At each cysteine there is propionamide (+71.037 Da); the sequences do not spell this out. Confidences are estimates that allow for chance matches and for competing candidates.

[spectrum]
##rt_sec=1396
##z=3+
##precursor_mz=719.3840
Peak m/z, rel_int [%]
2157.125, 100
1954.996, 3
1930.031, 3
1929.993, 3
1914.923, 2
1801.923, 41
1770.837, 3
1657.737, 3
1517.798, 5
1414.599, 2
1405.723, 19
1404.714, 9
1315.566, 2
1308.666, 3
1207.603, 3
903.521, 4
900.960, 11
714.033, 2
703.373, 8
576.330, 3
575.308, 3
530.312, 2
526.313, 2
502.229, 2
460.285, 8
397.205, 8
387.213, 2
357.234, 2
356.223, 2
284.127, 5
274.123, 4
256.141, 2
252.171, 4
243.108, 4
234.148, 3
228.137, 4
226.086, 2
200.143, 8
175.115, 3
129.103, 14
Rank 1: NLKPGELPTCESLKDTIAR
Assignment confidence: 90%
Error: -0.2 ppm
Share of listed intensity explained: 17%
Bond coverage: 7 of 18
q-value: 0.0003
Protein match: Phosphoglycerate mutase (pgam2, A0A8P4GI10)
Position in protein: 145-163
Precursor neutral mass: 2155.130 Da
Order not shown by the fragments: N1-L2, P4-E6, P8-E11, S12-K14, T16-R19
Fragment matches:
200.143	a2
228.137	b2
356.223	b3
460.285	y4
575.308	y5
900.960	y16++
903.521	y8
1404.714	y12
1517.798	y13

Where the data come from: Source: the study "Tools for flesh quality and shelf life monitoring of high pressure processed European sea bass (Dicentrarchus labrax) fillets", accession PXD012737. Biological source: Dicentrarchus labrax. Myofibrillar (Tris/DTT/SDS) or sarcoplasmic (Tris) muscle extracts, acrylamide alkylation, short-GeLC in-gel trypsin digestion, C18 cleanup; nanoLC ChromXP C18 45 min gradient, TripleTOF 5600, IDA library of pooled mixture then SWATH per pool. Conditions of this sample: run type: pooled QC. The digesting enzyme was trypsin. Spectrometer: TripleTOF 5600.